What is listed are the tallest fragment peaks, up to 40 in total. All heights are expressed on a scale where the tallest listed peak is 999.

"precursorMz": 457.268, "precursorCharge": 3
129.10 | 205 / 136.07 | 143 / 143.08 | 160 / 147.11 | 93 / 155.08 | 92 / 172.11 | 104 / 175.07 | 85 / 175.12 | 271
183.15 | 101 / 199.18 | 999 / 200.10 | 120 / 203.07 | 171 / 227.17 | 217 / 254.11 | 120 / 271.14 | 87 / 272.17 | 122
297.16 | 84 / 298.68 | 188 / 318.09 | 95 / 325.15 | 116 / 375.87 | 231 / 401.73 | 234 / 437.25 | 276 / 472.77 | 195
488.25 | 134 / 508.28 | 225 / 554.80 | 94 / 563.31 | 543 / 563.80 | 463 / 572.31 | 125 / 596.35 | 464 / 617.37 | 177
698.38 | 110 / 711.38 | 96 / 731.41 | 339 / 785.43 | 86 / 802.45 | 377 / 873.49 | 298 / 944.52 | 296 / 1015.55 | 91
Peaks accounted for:
| m/z | ion |
|---|---|
| 199.18 | a2+ |
| 563.31 | y11-H2O++ |
| 563.80 | y11-NH3++ |
| 802.45 | y7+ |
| 731.41 | y6+ |
| 873.49 | y8+ |
| 944.52 | y9+ |
| 437.25 | y8++ |
| 175.12 | y1+ |
| 401.73 | y7++ |
| 508.28 | y10++ |
| 227.17 | b2+ |
| 472.77 | y9++ |
| 617.37 | y5+ |
| 143.08 | int AA |
| 572.31 | y11++ |
| 200.10 | int QA |
| 172.11 | int QA-CO |
| 1015.55 | y10+ |
| 271.14 | int QAA |
| 785.43 | y7-NH3+ |
Proposed sequence: LIQAAAANSNLKR - 99%
Molecular formula: C58H104N20O18
Bond coverage: 8 of 12
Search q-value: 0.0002
Neutral mass: 1368.782 Da

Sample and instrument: Digestion protease: trypsin. Method used for fragmentation: HCD.